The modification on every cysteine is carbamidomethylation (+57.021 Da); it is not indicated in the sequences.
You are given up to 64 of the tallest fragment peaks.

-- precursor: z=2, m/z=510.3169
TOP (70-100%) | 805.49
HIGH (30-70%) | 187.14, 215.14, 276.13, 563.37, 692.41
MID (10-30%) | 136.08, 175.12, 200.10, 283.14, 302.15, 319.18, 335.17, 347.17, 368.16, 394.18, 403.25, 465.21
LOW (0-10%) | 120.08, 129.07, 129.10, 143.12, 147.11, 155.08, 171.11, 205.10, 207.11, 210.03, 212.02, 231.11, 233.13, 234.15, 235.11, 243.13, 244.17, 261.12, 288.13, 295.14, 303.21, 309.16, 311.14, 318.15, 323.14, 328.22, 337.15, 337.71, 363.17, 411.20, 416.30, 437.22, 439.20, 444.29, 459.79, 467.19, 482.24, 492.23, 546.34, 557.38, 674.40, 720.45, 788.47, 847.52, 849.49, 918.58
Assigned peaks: 175.12 -> y(1) +R, 303.21 -> y(2) +K, 416.30 -> y(3) +L, 563.37 -> y(4) +F, 692.41 -> y(5) +E, 805.49 -> y(6) +L, 403.25 -> y(6)++, 918.58 -> y(7) +L, 459.79 -> y(7)++, 215.14 -> b(2) +TL, 328.22 -> b(3) +L, 546.34 -> y(4)-NH3, 674.40 -> y(5)-H2O, 337.71 -> y(5)-H2O++, 788.47 -> y(6)-NH3, 187.14 -> a(2), 243.13 -> internal LE, 120.08 -> F immonium
Matches:
- TLLEFLKR [0.99]
PTMs: none; Calculated monoisotopic mass: 1018.6175 Da; Protein match: Translation initiation factor eIF2B subunit alpha (EIF2B1, Q14232); Position in protein: 29-36

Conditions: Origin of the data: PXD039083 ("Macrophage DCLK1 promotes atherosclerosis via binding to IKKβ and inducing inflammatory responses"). Taxon: Homo sapiens. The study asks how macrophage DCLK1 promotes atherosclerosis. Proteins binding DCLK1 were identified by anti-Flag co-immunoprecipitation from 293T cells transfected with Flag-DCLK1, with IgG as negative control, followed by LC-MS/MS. Recorded for this sample: strain: HEK293T; material: cell lysate immunoprecipitate; genotype: Flag-DCLK1 overexpression; extract: co-immunoprecipitation. Proteolysis was carried out with trypsin. Instrument: Q Exactive Plus; fragmentation: HCD.